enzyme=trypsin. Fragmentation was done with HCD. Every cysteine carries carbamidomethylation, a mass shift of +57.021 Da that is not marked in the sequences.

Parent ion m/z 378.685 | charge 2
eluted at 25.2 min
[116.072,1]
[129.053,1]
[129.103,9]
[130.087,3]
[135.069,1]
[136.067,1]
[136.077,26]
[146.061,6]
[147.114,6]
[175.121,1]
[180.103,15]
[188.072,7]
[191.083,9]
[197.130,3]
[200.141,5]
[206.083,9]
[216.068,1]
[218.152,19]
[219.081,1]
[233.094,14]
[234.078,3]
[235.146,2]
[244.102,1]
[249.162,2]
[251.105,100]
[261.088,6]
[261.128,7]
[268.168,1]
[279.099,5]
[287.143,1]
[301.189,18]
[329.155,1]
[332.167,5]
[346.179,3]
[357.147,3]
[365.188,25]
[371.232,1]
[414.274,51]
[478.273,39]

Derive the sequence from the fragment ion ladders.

The precursor ion at m/z 378.685 carries charge 2+, so its neutral mass is 755.355 Da.

y series | from C-terminus | start H2O + H+ (19.018):
y1 147.114: +128.096 = K
y2 218.152: +71.038 = A
y3 365.188: +147.036 = M(+15.99)
y4 478.273: +113.085 = L/I
MH+ minus the last y ion: 278.09 = perhaps D + Y, or F + M, or M + M(+15.99) (order unknown)

Together the steps give [gap 278.09]LM[+15.9949]AK, with each open stretch written as its mass. Any L could be I.

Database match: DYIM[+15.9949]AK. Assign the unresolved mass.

278.09: DY, 278.090 by calculation
Calculated mass 755.352 Da; observed 755.355 Da.

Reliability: very likely, 95%
Interpreted peaks:
m/z 129.103: y(1)-18
m/z 130.087: y(1)-17
m/z 136.077: imm(Y)
m/z 147.114: y(1)
m/z 200.141: y(2)-18
m/z 218.152: y(2)
m/z 219.081: int(M[+15.9949]A)
m/z 251.105: a(2)
m/z 261.088: b(2)-18
m/z 261.128: int(IM[+15.9949])
m/z 279.099: b(2)
m/z 301.189: y(3)-64
m/z 332.167: int(IM[+15.9949]A)
m/z 365.188: y(3)
m/z 414.274: y(4)-64
m/z 478.273: y(4)